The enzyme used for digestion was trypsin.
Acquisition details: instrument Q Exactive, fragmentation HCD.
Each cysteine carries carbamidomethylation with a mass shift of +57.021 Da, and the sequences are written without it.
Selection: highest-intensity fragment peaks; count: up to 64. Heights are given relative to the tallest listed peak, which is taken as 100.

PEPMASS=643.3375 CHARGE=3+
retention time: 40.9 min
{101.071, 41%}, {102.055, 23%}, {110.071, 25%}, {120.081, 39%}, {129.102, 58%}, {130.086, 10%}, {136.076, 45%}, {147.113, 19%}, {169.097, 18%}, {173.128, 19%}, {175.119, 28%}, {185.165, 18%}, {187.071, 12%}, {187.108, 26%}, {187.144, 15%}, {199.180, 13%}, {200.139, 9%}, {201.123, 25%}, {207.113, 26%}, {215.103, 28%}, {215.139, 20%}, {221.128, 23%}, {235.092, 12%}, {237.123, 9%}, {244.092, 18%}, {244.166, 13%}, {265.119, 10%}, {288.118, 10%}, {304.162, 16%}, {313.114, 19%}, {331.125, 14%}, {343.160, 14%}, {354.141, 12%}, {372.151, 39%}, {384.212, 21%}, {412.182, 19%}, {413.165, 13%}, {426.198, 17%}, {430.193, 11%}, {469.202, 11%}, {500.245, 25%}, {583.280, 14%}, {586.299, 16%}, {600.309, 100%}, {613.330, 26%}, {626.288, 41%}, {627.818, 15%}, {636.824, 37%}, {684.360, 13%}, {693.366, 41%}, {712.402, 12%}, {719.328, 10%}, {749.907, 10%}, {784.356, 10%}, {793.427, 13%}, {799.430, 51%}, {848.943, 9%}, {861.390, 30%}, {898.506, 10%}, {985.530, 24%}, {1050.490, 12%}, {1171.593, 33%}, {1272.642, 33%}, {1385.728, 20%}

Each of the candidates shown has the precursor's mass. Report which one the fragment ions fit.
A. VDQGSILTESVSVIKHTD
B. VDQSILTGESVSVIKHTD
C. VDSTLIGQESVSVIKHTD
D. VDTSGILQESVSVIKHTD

Result: B, VDQSILTGESVSVIKHTD.

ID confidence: 0.99
Peaks accounted for: 799.43 = y7; 693.37 = y13++; 101.07 = imm Q; 372.15 = y3; 636.82 = y12++; 1272.64 = y12; 1171.59 = y11; 215.10 = b2; 187.11 = a2; 613.33 = y5; 110.07 = imm H; 500.25 = y4; 201.12 = internal SI; 985.53 = y9; 102.06 = imm E; 1385.73 = y13; 215.14 = internal LT; 313.11 = internal DQS-H2O; 412.18 = b4-H2O; 173.13 = internal SI-CO; 244.09 = internal DQ; 586.30 = y11++; 627.82 = y12-H2O++; 187.14 = internal LT-CO; 343.16 = b3; 331.13 = internal DQS; 793.43 = y15++; 413.17 = b4-NH3; 684.36 = y13-H2O++; 187.07 = internal GE; 354.14 = y3-H2O; 235.09 = y2; 712.40 = y6; 430.19 = b4; 749.91 = y14++; 288.12 = internal TGE; 898.51 = y8; 848.94 = y16-NH3++